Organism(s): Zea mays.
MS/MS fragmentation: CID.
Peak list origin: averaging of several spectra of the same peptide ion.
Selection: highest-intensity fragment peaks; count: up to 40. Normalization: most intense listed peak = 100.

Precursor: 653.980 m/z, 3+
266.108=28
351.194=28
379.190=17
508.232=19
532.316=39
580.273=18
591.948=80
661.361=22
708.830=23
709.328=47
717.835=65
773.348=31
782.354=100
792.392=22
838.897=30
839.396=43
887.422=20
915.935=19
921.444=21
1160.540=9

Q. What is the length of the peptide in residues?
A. 16 residues.

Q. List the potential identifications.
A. EGPLEQFTHEMEPFLR
Estimated probability: 0.99

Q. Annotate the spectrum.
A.
y4 532.32
y5 661.36
y6 792.39
y7 921.44
y9 2+ 580.27
y11 2+ 717.84
y12 2+ 782.35
y13 2+ 838.90
y14 2+ 887.42
y14 3+ 591.95
y15 2+ 915.94
y11-H2O 2+ 708.83
y11-NH3 2+ 709.33
y12-H2O 2+ 773.35
b3-H2O 266.11
b4-H2O 379.19
b5-H2O 508.23
y13 2+ iso1 839.40